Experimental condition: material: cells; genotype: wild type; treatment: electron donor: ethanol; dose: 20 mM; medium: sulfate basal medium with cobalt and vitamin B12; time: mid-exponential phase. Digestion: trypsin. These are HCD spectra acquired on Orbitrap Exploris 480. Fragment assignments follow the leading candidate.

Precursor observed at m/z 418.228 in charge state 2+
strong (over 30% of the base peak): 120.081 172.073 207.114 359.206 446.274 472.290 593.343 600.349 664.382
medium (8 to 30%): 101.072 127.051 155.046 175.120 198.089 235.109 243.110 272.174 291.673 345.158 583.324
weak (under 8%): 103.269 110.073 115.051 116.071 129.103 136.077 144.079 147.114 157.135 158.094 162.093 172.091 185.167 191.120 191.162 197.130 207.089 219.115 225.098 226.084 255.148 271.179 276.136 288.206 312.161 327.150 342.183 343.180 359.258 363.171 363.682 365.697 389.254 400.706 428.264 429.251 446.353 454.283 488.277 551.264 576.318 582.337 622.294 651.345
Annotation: 175.120: y1, 288.206: y2, 389.254: y3, 446.274: y4, 593.343: y5, 664.382: y6, 172.073: b2, 243.110: b3, 158.094: y1-17, 271.179: y2-17, 428.264: y4-18, 429.251: y4-17, 576.318: y5-17, 155.046: b2-17, 225.098: b3-18, 226.084: b3-17, 144.079: a2, 191.120: int. AF-28, 219.115: int. AF, 276.136: int. AFG, 120.081: F immonium
Sequence: GNAFGTLR
Assignment confidence: confident, 99%
Elemental formula: C36H58N12O11
Calculated mass: 834.4348 Da
Share of listed intensity explained: 47%
Source protein: Uncharacterized protein (C3Y92_08860, A0A4P6I0Q9)
Looks chimeric with: SFQISPR [z=2] - 235.109: b2, 272.174: y2, 359.206: y3, 363.171: b3, 472.290: y4, 600.349: y5